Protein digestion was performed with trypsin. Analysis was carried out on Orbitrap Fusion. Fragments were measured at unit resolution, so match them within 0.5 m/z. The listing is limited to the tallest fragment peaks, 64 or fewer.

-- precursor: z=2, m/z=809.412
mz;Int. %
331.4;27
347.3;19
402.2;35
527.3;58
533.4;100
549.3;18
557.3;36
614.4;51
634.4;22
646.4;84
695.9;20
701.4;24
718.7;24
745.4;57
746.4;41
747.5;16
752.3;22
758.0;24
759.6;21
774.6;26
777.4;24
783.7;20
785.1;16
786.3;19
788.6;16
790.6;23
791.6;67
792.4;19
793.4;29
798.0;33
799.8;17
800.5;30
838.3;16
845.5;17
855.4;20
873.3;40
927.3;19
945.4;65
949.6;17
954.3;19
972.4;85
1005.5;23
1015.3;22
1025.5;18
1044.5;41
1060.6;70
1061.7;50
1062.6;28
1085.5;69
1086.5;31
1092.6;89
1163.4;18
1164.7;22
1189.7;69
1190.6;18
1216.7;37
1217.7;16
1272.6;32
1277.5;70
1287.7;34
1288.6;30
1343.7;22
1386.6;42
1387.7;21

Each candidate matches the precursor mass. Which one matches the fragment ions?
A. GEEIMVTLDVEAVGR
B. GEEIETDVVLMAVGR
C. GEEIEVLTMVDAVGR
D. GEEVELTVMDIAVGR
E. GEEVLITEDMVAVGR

B, sequence GEEIETDVVLMAVGR. A count of matched b and y ions gives 8 for A, 14 for B, 8 for C, 6 for D and 6 for E.

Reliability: high
Peak annotations:
y3 331.4
y4 402.2
y5 533.4
y6 646.4
y7 745.4
prec-H2O^2+ 800.5
b8-H2O 855.4
b8 873.3
b9-H2O 954.3
b9 972.4
y10 1060.6
y10 isotope 1061.7
b10 1085.5
b10 isotope 1086.5
y11 1189.7
y11 isotope 1190.6
b11 1216.7
b11 isotope 1217.7
b12 1287.7
b12 isotope 1288.6
b13 1386.6
b13 isotope 1387.7